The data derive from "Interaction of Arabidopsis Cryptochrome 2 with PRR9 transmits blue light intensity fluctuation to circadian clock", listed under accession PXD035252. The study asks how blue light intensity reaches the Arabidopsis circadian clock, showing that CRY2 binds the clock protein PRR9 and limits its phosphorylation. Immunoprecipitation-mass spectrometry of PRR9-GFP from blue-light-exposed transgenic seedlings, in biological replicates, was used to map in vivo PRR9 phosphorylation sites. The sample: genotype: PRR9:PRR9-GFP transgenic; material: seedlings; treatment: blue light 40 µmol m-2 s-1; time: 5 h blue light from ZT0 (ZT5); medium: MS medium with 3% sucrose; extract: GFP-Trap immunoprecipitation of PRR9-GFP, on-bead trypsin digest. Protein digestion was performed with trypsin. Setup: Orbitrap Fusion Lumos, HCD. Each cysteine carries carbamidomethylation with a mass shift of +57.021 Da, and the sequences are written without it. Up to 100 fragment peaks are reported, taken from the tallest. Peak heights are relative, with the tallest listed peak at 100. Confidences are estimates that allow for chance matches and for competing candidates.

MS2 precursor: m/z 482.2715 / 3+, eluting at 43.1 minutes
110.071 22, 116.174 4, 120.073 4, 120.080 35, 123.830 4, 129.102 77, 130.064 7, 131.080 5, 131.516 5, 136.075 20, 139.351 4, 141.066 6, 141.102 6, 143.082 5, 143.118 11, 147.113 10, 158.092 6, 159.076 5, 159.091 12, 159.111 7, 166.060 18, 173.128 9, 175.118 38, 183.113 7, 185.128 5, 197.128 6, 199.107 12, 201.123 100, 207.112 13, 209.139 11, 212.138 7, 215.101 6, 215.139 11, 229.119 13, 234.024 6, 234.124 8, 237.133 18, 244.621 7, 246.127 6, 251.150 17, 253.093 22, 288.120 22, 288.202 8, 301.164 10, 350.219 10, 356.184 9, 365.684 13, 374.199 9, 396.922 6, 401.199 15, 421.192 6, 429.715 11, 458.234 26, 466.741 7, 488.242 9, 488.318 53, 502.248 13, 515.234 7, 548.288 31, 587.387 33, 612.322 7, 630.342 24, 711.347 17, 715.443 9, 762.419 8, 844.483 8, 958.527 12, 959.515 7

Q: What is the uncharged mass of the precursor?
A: Neutral mass = 3 × (m/z − 1.00728) = 1443.793 Da.

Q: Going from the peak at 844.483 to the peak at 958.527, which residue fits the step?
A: Spacing 114.044 -> asparagine (N), residue mass 114.043.

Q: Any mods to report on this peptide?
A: No, there is none to report.

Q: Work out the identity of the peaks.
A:
110.07 → H immonium
158.09 → y1-NH3
175.12 → y1
251.15 → b2
288.20 → y2
301.16 → b5^2
350.22 → b3
365.68 → b6^2
429.72 → b7^2
488.32 → y4
587.39 → y5
715.44 → y6
844.48 → y7
958.53 → y8

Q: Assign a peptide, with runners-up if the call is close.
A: IHVHNEQVSLIR, very high

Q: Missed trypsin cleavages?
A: Zero.